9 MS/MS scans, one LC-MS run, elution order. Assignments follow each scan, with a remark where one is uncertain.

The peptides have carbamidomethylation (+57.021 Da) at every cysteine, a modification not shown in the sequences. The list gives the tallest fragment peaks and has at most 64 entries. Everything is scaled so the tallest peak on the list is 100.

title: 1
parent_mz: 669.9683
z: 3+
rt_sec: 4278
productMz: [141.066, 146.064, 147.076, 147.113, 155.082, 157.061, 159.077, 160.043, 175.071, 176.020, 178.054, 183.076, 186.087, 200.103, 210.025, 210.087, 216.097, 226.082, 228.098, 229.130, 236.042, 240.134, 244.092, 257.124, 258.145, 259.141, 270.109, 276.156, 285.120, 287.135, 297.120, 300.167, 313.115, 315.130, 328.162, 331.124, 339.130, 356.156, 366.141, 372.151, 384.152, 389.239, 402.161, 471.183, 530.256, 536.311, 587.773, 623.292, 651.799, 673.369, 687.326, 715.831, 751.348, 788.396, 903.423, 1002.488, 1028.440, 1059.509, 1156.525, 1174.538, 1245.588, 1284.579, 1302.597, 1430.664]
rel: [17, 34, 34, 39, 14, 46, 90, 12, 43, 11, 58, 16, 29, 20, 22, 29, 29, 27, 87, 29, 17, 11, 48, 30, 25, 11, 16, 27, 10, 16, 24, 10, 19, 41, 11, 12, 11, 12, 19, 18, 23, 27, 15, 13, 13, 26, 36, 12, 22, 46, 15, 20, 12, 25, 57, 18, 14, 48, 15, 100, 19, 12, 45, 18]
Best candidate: ASSSSSAGAGAN(deam)GVDDHFLEK
Conf.: very strong, 99%
PTMs: deamidation on N12
Error: +0.7 ppm
Measured neutral mass: 2006.883 Da
Peak assignments: b2-H2O at 141.066; internal SS-CO at 147.076; y1 at 147.113; internal SS-H2O at 157.061; b2 at 159.077; internal SS at 175.071; internal GAG at 186.087; internal AGA at 200.103; internal SAG at 216.097; b3-H2O at 228.098; internal GAN(deam) at 244.092; internal AGAG at 257.124; y2-H2O at 258.145; y2 at 276.156; internal SAGA at 287.135; b4-H2O at 315.130; y3 at 389.239; b5-H2O at 402.161; y9(2+) at 530.256; y4 at 536.311; y10(2+) at 587.773; y11(2+) at 623.292; y12(2+) at 651.799; y5 at 673.369; y13(2+) at 687.326; y14(2+) at 715.831; y15(2+) at 751.348; y6 at 788.396; y7 at 903.423; y8 at 1002.488; y9 at 1059.509; y10-H2O at 1156.525; y10 at 1174.538; y11 at 1245.588; y12-H2O at 1284.579; y12 at 1302.597; y14 at 1430.664

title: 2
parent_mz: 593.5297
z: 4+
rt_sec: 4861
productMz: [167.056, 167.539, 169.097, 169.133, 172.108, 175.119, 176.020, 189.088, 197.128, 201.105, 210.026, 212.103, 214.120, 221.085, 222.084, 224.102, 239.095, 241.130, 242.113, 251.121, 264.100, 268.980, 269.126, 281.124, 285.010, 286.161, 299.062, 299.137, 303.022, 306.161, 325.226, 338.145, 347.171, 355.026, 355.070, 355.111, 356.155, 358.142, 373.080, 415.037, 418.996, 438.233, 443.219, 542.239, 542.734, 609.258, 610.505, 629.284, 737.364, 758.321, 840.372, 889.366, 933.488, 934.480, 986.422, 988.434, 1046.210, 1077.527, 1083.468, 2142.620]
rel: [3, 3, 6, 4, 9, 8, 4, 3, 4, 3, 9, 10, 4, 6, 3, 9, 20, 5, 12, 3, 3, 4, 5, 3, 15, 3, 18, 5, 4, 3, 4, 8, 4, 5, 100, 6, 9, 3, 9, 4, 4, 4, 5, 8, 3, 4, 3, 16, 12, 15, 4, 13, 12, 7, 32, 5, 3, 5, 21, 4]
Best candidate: GGPGSPVKGPGYYAPPMEGEHMR
Conf.: very strong, 99%
PTMs: none
Error: +0.5 ppm
Measured neutral mass: 2370.090 Da
Termini: one end was not made by the enzyme
Peak assignments: y1 at 175.119; b3 at 212.103; internal PGS-H2O at 224.102; a4 at 241.130; internal PGS at 242.113; b4 at 269.126; internal GPGS at 299.137; y2 at 306.161; internal PVK at 325.226; b5-H2O at 338.145; b5 at 356.155; internal PME at 358.142; internal PGSPV at 438.233; y3 at 443.219; y9(2+) at 542.239; y5 at 629.284; y6 at 758.321; y7 at 889.366; y8 at 986.422; y9 at 1083.468

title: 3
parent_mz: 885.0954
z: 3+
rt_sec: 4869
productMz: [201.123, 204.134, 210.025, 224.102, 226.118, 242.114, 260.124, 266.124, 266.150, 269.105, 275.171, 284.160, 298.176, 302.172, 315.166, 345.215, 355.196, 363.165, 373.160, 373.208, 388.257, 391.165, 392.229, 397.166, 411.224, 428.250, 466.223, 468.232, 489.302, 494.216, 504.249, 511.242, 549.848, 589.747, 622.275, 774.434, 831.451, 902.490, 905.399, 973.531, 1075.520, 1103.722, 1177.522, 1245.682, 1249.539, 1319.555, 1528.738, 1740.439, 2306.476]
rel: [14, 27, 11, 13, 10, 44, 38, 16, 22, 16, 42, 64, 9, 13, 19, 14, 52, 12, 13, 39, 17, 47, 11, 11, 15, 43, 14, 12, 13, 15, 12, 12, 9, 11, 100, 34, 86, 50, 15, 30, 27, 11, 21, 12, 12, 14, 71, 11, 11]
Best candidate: ISTAMPGAMHQPGESGQAAGPSTTIAGK
Conf.: strong, 90%
PTMs: none
Error: +0.3 ppm
Measured neutral mass: 2652.264 Da
Termini: one end was not made by the enzyme
Peak assignments: b2 at 201.123; y2 at 204.134; internal GPS-H2O at 224.102; internal QP at 226.118; internal GPS at 242.114; internal STA at 260.124; internal HQ at 266.124; internal MH at 269.105; y3 at 275.171; b3-H2O at 284.160; b3 at 302.172; a4 at 345.215; b4-H2O at 355.196; b4 at 373.208; y4 at 388.257; internal STAM at 391.165; internal MHQ at 397.166; y5 at 489.302; internal MHQP at 494.216; b5 at 504.249; internal PGAMHQ at 622.275; y8 at 774.434; y9 at 831.451; y10 at 902.490; y11 at 973.531; y23(2+) at 1075.520; y17 at 1528.738

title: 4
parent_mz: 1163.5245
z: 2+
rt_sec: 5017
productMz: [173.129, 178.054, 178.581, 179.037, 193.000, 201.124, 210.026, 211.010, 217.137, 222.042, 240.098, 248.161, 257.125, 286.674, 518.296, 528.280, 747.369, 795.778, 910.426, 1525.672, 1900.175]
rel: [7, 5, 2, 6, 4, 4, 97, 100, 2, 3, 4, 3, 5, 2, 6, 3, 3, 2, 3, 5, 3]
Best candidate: TVQQADGTWEYHYNN(deam)GNVTK
Conf.: strong, 85%
Other contenders: TVQQADGTWEYHYN(deam)NGNVTK (very weak, 5%)
PTMs: deamidation on N15
Error: +2.0 ppm
Measured neutral mass: 2325.034 Da
Peak assignments (best match): a2 at 173.129; b2 at 201.124; y2 at 248.161; y5 at 518.296; b5 at 528.280; y7 at 747.369; y8 at 910.426; y12 at 1525.672

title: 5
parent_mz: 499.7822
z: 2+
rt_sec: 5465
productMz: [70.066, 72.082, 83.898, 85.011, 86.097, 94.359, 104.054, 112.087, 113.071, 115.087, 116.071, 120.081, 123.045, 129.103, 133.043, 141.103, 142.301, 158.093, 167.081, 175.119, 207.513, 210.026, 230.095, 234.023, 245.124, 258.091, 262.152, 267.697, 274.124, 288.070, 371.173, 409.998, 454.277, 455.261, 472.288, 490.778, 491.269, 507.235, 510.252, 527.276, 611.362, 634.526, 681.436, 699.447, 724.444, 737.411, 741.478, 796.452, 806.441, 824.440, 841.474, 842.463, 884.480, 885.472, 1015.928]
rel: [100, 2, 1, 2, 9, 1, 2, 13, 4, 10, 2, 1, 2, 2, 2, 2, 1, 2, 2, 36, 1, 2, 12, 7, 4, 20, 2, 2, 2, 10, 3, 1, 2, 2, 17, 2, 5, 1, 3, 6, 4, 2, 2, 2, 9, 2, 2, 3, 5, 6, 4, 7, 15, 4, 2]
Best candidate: PCLRPLSR
Conf.: very strong, 98%
PTMs: only the fixed ones
Error: +0.7 ppm
Measured neutral mass: 997.550 Da
Termini: one end was not made by the enzyme
Peak assignments: imm P at 70.066; imm L/I at 86.097; imm R-NH3 at 112.087; imm C(cam) at 133.043; y1-NH3 at 158.093; y1 at 175.119; a2 at 230.095; y2-NH3 at 245.124; b2 at 258.091; y2 at 262.152; internal CL at 274.124; b3 at 371.173; y4-H2O at 454.277; y4-NH3 at 455.261; y4 at 472.288; parent-H2O(2+) at 490.778; parent-NH3(2+) at 491.269; b4-NH3 at 510.252; b4 at 527.276; y5-NH3 at 611.362; y6-NH3 at 724.444; b6 at 737.411; y6 at 741.478; a7 at 796.452; b7-H2O at 806.441; b7 at 824.440; y7-NH3 at 884.480

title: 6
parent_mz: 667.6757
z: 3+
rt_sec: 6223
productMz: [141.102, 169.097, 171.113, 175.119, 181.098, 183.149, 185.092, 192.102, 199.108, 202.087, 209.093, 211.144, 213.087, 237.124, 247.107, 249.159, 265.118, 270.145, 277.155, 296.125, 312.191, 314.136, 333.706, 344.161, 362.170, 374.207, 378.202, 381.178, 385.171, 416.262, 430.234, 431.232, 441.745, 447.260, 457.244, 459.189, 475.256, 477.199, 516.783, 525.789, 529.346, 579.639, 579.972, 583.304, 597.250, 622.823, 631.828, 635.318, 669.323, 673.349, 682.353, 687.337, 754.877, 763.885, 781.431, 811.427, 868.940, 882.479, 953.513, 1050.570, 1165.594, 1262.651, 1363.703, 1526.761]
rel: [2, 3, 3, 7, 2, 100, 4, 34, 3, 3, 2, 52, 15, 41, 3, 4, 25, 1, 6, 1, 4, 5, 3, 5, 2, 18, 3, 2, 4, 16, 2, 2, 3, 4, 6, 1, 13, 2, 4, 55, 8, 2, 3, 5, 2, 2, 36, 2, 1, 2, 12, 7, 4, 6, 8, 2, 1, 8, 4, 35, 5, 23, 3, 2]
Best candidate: YTPIYTPDPATDHLGAIR
Conf.: very strong, 99%
PTMs: none
Error: +2.5 ppm
Measured neutral mass: 2000.005 Da
Termini: one end was not made by the enzyme
Peak assignments: internal PA-CO at 141.102; internal PA at 169.097; internal LG at 171.113; y1 at 175.119; internal TP-H2O at 181.098; internal PI-CO at 183.149; internal PD-CO at 185.092; internal TP at 199.108; internal PI at 211.144; internal PD at 213.087; a2 at 237.124; b2-H2O at 247.107; internal IY-CO at 249.159; b2 at 265.118; internal PAT at 270.145; internal IY at 277.155; internal TPD-H2O at 296.125; internal TPI at 312.191; internal TPD at 314.136; y6(2+) at 333.706; b3-H2O at 344.161; b3 at 362.170; internal PIY at 374.207; internal IYT at 378.202; internal PDPA at 381.178; internal DPAT at 385.171; y4 at 416.262; y8(2+) at 441.745; a4 at 447.260; b4-H2O at 457.244; b4 at 475.256; internal YTPD at 477.199; y10-H2O(2+) at 516.783; y10(2+) at 525.789; y5 at 529.346; y16(3+) at 579.639; y16(3+)+i at 579.972; y11(2+) at 583.304; internal PDPATD at 597.250; y12-H2O(2+) at 622.823; y12(2+) at 631.828; internal PATDHL at 635.318; y13-H2O(2+) at 673.349; y13(2+) at 682.353; internal PIYTPD at 687.337; y14-H2O(2+) at 754.877; y14(2+) at 763.885; y7 at 781.431; y15-H2O(2+) at 811.427; y8 at 882.479; y9 at 953.513; y10 at 1050.570; y11 at 1165.594; y12 at 1262.651; y13 at 1363.703; y14 at 1526.761

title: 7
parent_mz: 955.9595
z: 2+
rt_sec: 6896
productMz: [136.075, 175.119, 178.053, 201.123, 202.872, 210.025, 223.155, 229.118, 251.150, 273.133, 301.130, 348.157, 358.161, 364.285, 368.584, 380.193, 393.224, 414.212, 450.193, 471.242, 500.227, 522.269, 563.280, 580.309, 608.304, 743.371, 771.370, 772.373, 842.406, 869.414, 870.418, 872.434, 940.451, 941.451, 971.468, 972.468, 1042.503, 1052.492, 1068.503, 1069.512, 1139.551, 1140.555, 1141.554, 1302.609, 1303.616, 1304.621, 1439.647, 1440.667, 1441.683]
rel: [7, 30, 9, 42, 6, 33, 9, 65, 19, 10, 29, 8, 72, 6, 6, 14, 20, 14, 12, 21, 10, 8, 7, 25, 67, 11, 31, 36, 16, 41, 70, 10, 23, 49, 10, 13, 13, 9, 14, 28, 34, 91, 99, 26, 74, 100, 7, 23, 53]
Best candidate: DLELHYAQAPSYEAFR as its M+1 isotope
Conf.: very strong, 99%
PTMs: none
Measured neutral mass: 1909.904 Da (M+1 peak)
Peak assignments: imm Y at 136.075; y1 at 175.119; a2 at 201.123; b2 at 229.118; internal PSY at 348.157; b3 at 358.161; internal ELH at 380.193; y3 at 393.224; internal LHY at 414.212; b4 at 471.242; internal HYAQ at 500.227; y4 at 522.269; a5 at 580.309; b5 at 608.304; a6 at 743.371; b6 at 771.370; y6 at 772.373; b7 at 842.406; y7 at 869.414; y7+i at 870.418; y8 at 940.451; y8+i at 941.451; y9 at 1068.503; y9+i at 1069.512; y10 at 1139.551; y10+i at 1140.555; y10+2i at 1141.554; y11 at 1302.609; y11+i at 1303.616; y11+2i at 1304.621; y12 at 1439.647

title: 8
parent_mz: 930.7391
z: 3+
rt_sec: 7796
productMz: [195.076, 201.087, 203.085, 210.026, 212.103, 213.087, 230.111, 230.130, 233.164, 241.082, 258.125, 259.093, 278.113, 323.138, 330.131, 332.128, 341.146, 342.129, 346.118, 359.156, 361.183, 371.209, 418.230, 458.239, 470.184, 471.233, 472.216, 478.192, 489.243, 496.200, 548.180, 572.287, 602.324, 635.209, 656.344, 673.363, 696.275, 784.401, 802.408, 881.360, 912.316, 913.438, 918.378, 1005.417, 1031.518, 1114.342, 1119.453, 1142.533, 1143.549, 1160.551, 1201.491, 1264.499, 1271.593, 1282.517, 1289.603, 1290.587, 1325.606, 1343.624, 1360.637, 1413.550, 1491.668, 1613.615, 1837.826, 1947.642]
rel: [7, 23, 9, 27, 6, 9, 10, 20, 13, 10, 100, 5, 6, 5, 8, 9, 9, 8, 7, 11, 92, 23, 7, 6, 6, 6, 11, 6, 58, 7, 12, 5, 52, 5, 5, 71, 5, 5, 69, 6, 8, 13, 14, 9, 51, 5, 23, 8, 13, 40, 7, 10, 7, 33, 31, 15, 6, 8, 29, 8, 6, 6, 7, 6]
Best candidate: AWISDCGQSGGYM(ox)AEETQEALQGER as its M+1 isotope
Conf.: strong, 90%
PTMs: oxidation on M13
Measured neutral mass: 2789.195 Da (M+1 peak)
Peak assignments: internal AE at 201.087; a2 at 230.130; internal EE-H2O at 241.082; b2 at 258.125; internal EE at 259.093; internal GGY at 278.113; internal AEE at 330.131; internal ETQ-H2O at 341.146; internal CGQ at 346.118; internal ETQ at 359.156; y3 at 361.183; b3 at 371.209; b4 at 458.239; y4-H2O at 471.233; y4-NH3 at 472.216; y4 at 489.243; y5 at 602.324; y6-NH3 at 656.344; y6 at 673.363; y7-H2O at 784.401; y7 at 802.408; y8-NH3 at 913.438; b8 at 918.378; b9 at 1005.417; y9 at 1031.518; b11 at 1119.453; y10-H2O at 1142.533; y10 at 1160.551; y22-NH3(2+) at 1201.491; b12-H2O at 1264.499; y11-H2O at 1271.593; b12 at 1282.517; y11 at 1289.603; y12-NH3 at 1343.624; y12 at 1360.637

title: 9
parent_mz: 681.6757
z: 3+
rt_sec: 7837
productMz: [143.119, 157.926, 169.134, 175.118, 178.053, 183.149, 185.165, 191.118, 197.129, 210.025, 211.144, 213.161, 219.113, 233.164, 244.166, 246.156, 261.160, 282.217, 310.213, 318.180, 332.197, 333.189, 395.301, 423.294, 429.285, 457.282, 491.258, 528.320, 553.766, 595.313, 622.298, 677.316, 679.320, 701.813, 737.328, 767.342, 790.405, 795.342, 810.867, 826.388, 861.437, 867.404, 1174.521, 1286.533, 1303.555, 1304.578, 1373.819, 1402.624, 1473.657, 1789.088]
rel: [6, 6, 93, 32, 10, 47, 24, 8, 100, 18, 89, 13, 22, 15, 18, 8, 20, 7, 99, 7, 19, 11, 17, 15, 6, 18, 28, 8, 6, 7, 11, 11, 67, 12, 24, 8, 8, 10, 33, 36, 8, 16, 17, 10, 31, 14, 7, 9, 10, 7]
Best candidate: LPVIFAVEN(-nh3)NHFGMGTSAR
Conf.: very weak, 35%
Other contenders: LPVIFAVENN(-nh3)HFGMGTSAR (very weak, 35%)
Measured neutral mass: 2042.005 Da
Peak assignments (best match): internal PV-CO at 169.134; y1 at 175.118; a2 at 183.149; internal VI-CO at 185.165; internal FA-CO at 191.118; internal PV at 197.129; b2 at 211.144; internal VI at 213.161; internal FA at 219.113; internal IF-CO at 233.164; y2 at 246.156; internal IF at 261.160; a3 at 282.217; b3 at 310.213; internal FAV at 318.180; internal IFA at 332.197; y3 at 333.189; a4 at 395.301; b4 at 423.294; internal PVIF at 457.282; y5 at 491.258; internal PVIFA at 528.320; y6 at 622.298; y7 at 679.320; y13(2+) at 701.813; y14(2+) at 737.328; y15(2+) at 810.867; y8 at 826.388; y16(2+) at 867.404; y12-NH3 at 1286.533; y12 at 1303.555; y13 at 1402.624; y14 at 1473.657

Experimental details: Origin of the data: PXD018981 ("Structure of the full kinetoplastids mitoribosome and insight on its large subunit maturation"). The study's record names Leishmania tarentolae and Trypanosoma cruzi cruzi. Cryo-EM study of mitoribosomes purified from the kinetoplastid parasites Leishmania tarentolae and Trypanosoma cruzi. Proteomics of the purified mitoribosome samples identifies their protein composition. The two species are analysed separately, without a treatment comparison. Digested with trypsin. The peptides were measured on Q Exactive.